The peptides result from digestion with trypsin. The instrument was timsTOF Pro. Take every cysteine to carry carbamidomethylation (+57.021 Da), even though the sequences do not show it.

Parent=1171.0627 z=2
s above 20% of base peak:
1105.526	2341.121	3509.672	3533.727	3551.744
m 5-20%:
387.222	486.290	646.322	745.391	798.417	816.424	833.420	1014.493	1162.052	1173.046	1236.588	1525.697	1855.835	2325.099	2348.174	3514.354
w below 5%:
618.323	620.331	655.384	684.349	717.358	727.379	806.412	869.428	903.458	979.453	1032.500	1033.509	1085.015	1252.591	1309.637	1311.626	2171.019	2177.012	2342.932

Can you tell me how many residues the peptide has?
Number of residues: 21.

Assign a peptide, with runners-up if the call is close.
TATLVCVASEGFPSDWSLSWK (confidence 99%)

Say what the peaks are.
- 387.222: b4
- 486.290: b5
- 618.323: a6
- 620.331: y5
- 646.322: b6
- 727.379: b7-18
- 745.391: b7
- 798.417: b8-18
- 806.412: y6
- 816.424: b8
- 903.458: b9
- 1014.493: b10-18
- 1032.500: b10
- 1085.015: y19(2+)
- 1105.526: y9
- 1162.052: precursor-18(2+)
- 1236.588: b12
- 1252.591: y10
- 1525.697: y13
- 1855.835: y16
- 2177.012: b20-18
- 2341.121: precursor

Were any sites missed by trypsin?
It has none.

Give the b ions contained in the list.
b4, b5, b6, b7, b8, b9, b10 and b12.

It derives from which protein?
Ig-like domain-containing protein (A0A8C2C770, Cyprinus carpio), residues 209 to 229; number of other genes with the same peptide: 6.

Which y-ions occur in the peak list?
y5, y6, y9, y10, y13, y16 and y19.